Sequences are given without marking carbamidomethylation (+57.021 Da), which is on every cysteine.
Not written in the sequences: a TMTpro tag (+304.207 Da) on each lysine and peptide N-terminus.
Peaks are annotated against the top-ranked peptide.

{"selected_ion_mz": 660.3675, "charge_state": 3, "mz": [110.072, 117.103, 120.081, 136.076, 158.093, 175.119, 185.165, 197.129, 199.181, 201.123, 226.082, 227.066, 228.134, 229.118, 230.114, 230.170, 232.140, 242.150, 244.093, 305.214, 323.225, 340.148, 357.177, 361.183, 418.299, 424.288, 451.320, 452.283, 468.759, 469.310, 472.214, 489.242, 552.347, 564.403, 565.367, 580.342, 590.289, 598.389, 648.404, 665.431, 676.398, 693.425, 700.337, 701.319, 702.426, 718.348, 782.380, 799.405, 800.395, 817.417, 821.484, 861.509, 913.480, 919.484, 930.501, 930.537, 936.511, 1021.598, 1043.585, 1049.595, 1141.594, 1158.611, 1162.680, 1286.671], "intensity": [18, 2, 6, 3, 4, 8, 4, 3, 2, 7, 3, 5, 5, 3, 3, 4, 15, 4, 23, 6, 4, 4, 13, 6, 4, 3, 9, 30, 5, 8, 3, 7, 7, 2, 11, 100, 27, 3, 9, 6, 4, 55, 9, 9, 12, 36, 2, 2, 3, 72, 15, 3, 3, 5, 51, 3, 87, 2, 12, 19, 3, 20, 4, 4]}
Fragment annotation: [(175.12, "y1 +R"), (232.14, "y2 +G"), (361.18, "y3 +E"), (489.24, "y4 +Q"), (590.29, "y5 +T"), (718.35, "y6 +Q"), (817.42, "y7 +V"), (930.50, "y8 +I"), (1043.59, "y9 +I"), (1158.61, "y10 +D"), (1286.67, "y11 +Q"), (452.28, "b1 +F"), (580.34, "b2 +Q"), (693.43, "b3 +I"), (821.48, "b4 +Q"), (936.51, "b5 +D"), (1049.60, "b6 +I"), (1162.68, "b7 +I"), (158.09, "y1-NH3"), (472.21, "y4-NH3"), (700.34, "y6-H2O"), (701.32, "y6-NH3"), (799.41, "y7-H2O"), (800.40, "y7-NH3"), (913.48, "y8-NH3"), (1141.59, "y10-NH3"), (676.40, "b3-NH3"), (919.48, "b5-NH3"), (424.29, "a1"), (552.35, "a2"), (665.43, "a3"), (1021.60, "a6"), (201.12, "int. DI-CO"), (228.13, "int. VQ"), (229.12, "int. DI"), (230.11, "int. QT"), (242.15, "int. QI"), (244.09, "int. QD"), (357.18, "int. IQD"), (120.08, "imm F"), (305.21, "whole tag")]
Best match: FQIQDIIVQTQEGR
Match confidence: 99%
Matched intensity: 85%
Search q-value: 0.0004
Neutral mass: 1978.081 Da

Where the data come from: Sample organism: Python bivittatus. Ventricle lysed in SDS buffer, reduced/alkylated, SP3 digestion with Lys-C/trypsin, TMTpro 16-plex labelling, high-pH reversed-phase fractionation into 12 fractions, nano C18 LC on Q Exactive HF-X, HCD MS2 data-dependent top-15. Recorded for this sample: material: heart ventricle tissue; mixed: pooled feeding timepoints (TMT multiplex). Enzyme used for proteolysis: trypsin. Tandem mass spectra were obtained on Q Exactive HF-X. Note that fragments of known charge are reported as if singly charged.